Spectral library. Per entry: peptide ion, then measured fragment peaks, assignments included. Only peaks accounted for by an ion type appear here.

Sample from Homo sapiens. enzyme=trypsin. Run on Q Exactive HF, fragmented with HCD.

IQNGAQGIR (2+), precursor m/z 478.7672
86.097  100.0 = immonium L/I
715.383  58.3 = y7
242.150  16.2 = b2
175.119  15.4 = y1
601.344  15.2 = y6
413.216  11.0 = b4
225.123  7.0 = b2-NH3
843.435  6.8 = y8
826.415  6.3 = y8-NH3
101.071  5.7 = immonium Q
473.285  5.6 = y4
345.224  5.5 = y3
84.045  5.3 = immonium Q-NH3
698.361  4.8 = y7-NH3
456.260  3.6 = y4-NH3
243.109  3.4 = internal QN
112.087  3.2 = immonium R-NH3
129.066  3.0 = internal GA
Probability correct: 99%